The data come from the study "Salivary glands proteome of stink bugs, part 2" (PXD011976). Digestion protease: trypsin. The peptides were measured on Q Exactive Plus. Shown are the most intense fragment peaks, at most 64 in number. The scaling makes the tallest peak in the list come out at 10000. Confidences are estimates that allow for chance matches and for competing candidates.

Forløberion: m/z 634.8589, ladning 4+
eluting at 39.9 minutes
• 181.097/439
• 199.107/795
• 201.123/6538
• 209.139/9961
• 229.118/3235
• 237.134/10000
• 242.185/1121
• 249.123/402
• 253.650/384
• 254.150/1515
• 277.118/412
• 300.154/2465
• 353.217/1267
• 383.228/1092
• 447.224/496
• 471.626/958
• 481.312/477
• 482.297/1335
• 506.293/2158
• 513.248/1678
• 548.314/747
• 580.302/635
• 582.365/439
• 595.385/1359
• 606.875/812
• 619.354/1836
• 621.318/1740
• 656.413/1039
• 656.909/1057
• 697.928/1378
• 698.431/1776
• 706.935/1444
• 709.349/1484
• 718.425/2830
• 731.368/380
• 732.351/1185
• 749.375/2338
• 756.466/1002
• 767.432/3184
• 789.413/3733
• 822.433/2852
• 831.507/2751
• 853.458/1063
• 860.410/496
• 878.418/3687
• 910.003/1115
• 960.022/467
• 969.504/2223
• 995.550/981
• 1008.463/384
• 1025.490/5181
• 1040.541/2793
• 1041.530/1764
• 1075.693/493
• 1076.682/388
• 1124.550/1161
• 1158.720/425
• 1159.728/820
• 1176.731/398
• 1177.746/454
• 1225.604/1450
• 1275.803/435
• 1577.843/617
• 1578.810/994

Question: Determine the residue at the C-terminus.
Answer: K (lysine).

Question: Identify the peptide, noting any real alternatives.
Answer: HVPTLAVLKPGVVTVFEQDGSSKK (0.99)

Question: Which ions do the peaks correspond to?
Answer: 506.293 y5, 253.650 y5^2, 621.318 y6, 749.375 y7, 878.418 y8, 1025.490 y9, 513.248 y9^2, 1124.550 y10, 1225.604 y11, 789.413 y15^2, 853.458 y16^2, 910.003 y17^2, 767.432 y22^3, 237.134 b2, 548.314 b5, 619.354 b6, 718.425 b7, 831.507 b8, 606.875 b12^2, 656.413 b13^2, 706.935 b14^2, 471.626 b14^3, 756.466 b15^2, 731.368 y7-H2O, 732.351 y7-NH3, 860.410 y8-H2O, 1008.463 y9-NH3, 697.928 b14-H2O^2, 209.139 a2, 181.097 int PT-H2O, 199.107 int PT, 201.123 int VT, 242.185 int LK, 249.123 int FE-CO, 254.150 int PGV, 277.118 int FE, 353.217 int PGVV, 383.228 int PTLA, 482.297 int PTLAV, 656.909 b13^2 iso1, 698.431 b14-H2O^2 iso1

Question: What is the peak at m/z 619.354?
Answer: m/z 619.354 = b6; the first 6 residues (HVPTLA), charge 1+.

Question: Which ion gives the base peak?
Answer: The ion b2 gives the peak at m/z 237.134; it corresponds to the first 2 residues (HV), charge 1+.